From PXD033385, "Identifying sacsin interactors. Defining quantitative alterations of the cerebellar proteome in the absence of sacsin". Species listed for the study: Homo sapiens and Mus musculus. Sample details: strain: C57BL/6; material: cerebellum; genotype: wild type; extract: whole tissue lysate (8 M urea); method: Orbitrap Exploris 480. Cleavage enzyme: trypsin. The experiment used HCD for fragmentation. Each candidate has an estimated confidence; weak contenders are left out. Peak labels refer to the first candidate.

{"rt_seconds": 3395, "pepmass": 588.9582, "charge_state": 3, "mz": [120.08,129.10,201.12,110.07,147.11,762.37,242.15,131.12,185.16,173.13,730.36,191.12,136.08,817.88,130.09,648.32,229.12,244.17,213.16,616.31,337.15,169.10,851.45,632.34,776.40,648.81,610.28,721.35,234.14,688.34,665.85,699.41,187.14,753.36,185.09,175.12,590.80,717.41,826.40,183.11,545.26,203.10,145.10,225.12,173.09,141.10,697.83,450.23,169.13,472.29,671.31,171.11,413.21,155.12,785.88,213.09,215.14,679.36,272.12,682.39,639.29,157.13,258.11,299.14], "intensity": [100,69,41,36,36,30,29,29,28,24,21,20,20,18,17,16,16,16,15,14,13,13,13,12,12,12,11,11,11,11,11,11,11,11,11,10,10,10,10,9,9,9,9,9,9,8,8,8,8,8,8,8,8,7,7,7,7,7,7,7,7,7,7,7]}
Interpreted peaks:
* 129.10 = y1-18
* 130.09 = y1-17
* 147.11 = y1
* 225.12 = b2-17
* 234.14 = y2
* 242.15 = b2
* 337.15 = y3
* 450.23 = y4
* 590.80 = y10^2
* 616.31 = y11-64^2
* 639.29 = b6-17
* 648.32 = y11^2
* 665.85 = y12-64^2
* 697.83 = y12^2
* 721.35 = y6
* 730.36 = y13-64^2
* 753.36 = y13-18^2
* 762.37 = y13^2
* 817.88 = y14-17^2
* 826.40 = y14^2
Likeliest peptide: IQEVDAQM(ox)LRDICSK
P(correct): 99%
Mods: oxidation on M8; Chemical formula: C72H125N21O26S2; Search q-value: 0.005